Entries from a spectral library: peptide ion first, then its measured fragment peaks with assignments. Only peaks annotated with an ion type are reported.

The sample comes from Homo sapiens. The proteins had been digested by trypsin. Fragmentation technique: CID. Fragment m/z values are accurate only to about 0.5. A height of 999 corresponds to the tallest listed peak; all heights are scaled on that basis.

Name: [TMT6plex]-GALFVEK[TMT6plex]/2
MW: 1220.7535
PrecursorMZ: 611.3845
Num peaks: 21
287.2 211 b1
330.2 196 a2
358.2 550 b2
376.3 999 y1 or y4++
443.3 180 a3
471.3 827 b3
472.4 66 b3 isotope
487.3 103 y2-H2O
505.3 579 y2
590.3 135 a4
602.6 672 p-H2O++
604.2 530 y3
605.4 152 y3 isotope
618.2 456 b4
619.2 72 b4 isotope
717.3 432 b5
751.3 731 y4
752.3 154 y4 isotope
846.3 605 b6
864.3 531 y5
935.5 181 y6
Confidence: high, 99%

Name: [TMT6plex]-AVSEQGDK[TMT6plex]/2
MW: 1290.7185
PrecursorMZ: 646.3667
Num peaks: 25
273.2 97 a1
301.2 290 b1
359.2 42 y1-NH3
372.3 93 a2
376.3 999 y1
377.4 63 y1 isotope
400.3 275 b2
401.3 24 b2 isotope
487.3 104 b3
491.2 51 y2
548.2 181 y3
549.3 26 y3 isotope
588.4 56 a4
616.2 290 b4
617.2 42 b4 isotope
637.4 330 p-H2O++
659.3 62 y4-NH3
676.4 231 y4
744.4 162 b5
787.3 39 y5-H2O
805.3 98 y5
892.4 462 y6
916.3 889 b7
917.4 156 b7 isotope
991.6 261 y7
Confidence: high, 99%

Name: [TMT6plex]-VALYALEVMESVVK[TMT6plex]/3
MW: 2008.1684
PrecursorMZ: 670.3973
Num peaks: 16
376.2 184 y1
377.1 24 y1 isotope
475.3 771 y2
476.3 86 y2 isotope
544.9 107 b8++
574.3 43 y3
610.3 66 b9++
661.4 40 y4
674.9 37 b10++
709.4 162 b11-H2O++
718.5 76 b11++
759.0 999 b12-H2O++
767.9 142 b12++
817.5 292 b13++
989.4 22 b7
1088.6 30 b8
Confidence: high, 99%